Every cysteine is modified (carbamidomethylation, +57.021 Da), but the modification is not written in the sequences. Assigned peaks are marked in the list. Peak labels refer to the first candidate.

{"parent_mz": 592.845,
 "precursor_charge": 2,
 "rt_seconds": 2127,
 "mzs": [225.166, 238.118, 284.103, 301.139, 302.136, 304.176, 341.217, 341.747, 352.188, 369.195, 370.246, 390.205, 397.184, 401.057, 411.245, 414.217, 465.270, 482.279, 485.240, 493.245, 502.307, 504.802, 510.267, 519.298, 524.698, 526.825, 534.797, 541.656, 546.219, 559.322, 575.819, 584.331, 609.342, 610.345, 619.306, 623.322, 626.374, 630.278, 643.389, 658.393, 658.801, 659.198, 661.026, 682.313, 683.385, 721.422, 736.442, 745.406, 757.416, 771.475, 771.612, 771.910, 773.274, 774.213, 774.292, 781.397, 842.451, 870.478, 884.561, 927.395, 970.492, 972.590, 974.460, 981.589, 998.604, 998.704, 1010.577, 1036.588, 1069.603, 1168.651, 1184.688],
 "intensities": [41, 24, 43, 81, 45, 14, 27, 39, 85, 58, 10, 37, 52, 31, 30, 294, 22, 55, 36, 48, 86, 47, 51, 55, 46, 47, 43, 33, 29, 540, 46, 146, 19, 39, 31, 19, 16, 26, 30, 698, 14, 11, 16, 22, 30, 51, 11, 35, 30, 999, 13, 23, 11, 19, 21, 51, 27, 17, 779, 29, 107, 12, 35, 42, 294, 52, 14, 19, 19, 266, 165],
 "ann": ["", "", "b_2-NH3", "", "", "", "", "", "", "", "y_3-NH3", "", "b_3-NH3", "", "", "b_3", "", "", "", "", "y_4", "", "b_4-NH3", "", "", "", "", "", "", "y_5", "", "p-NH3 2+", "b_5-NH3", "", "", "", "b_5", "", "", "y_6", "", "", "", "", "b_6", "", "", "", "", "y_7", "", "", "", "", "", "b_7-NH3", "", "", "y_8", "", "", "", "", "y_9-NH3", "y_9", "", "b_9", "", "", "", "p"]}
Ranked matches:
- WNLLVGDIVR: 99%
Mods: none
Chemical formula: C55H89N15O14
Calculated mass: 1183.6713 Da
Intensity explained: 68%
Bonds covered: 7 of 9
Stretches of unproven order: D7-V9

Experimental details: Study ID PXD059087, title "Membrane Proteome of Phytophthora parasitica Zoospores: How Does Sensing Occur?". Biological source: Phytophthora nicotianae. The study asks which membrane proteins of Phytophthora parasitica zoospores could mediate environmental sensing, and whether they are polarized between flagella and cell body. Flagella and cell bodies were separated by vortexing, enriched for membrane proteins, gel-fractionated into bands and analysed by label-free LC-MS/MS in four biological replicates per fraction. Conditions of this sample: material: zoospore flagella membrane fraction; time: zoospore stage; medium: V8 liquid medium, then 2% water agar for 7 days, zoospores released in water; extract: membrane-enriched (Mem-PER), SDS-PAGE gel band in-gel tryptic digest. Digestion protease: trypsin. Data acquired on timsTOF Pro.